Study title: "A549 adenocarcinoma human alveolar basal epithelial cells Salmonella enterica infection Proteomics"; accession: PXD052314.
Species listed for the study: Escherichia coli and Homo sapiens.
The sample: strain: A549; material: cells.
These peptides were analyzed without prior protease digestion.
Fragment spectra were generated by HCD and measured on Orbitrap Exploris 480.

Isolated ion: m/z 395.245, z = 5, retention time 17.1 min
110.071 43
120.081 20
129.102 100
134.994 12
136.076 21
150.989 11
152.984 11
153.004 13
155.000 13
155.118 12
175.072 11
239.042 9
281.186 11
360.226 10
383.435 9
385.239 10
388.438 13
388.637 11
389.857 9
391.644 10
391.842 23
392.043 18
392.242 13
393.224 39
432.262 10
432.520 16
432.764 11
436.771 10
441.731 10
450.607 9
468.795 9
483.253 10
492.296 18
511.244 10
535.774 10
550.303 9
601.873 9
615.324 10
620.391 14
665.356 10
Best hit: TKKKHFVQQKVKVFRA - 90%
Mods: none
Backbone bonds with an ion: 6 of 15
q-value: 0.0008
From protein: Phosphatidylinositol 5-phosphate 4-kinase type-2 gamma (PIP4K2C, Q8TBX8)
Observed mass: 1971.189 Da
Identified fragments:
mz,ion
110.071,H immonium
120.081,F immonium
360.226,y6++
391.644,prec-H2O^5
391.842,prec-NH3^5
392.043,prec-NH3^5 isotope
392.242,prec-NH3^5 2nd isotope
393.224,y3
450.607,y11+++
492.296,y4
601.873,y10++
620.391,y5